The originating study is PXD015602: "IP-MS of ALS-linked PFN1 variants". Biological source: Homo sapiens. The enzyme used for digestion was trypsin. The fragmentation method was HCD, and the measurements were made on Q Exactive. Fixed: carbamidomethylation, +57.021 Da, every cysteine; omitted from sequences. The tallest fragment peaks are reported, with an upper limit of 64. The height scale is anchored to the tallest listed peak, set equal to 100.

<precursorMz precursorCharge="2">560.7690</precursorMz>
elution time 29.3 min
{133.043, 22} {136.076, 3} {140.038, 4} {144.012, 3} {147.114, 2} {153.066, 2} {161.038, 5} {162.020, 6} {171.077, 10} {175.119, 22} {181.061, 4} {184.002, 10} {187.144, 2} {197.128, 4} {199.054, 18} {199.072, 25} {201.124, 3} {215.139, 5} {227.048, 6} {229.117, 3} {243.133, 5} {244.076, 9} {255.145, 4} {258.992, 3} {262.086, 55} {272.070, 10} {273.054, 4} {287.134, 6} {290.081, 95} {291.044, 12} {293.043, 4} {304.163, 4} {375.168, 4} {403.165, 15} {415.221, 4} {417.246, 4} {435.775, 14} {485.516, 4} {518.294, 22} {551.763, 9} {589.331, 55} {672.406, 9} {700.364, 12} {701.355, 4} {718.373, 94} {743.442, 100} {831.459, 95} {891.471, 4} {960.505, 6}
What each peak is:
| m/z | ion |
|---|---|
| 133.04 | a1 |
| 175.12 | y1 |
| 187.14 | int. TL-CO |
| 197.13 | int. TL-H2O |
| 215.14 | int. TL |
| 243.13 | int. EI |
| 262.09 | a2 |
| 272.07 | b2-H2O |
| 287.13 | y2-NH3 |
| 290.08 | b2 |
| 304.16 | y2 |
| 375.17 | a3 |
| 403.17 | b3 |
| 415.22 | int. IEAT |
| 417.25 | y3 |
| 518.29 | y4 |
| 551.76 | p-H2O^2 |
| 589.33 | y5 |
| 700.36 | y6-H2O |
| 718.37 | y6 |
| 831.46 | y7 |
| 960.51 | y8 |
ID: CEIEATLER
Probability: 0.99
Alternatives: none
PTMs: only the fixed ones
Molecular formula: C45H77N13O18S
Calculated monoisotopic mass: 1119.5230 Da
Matched intensity: 66%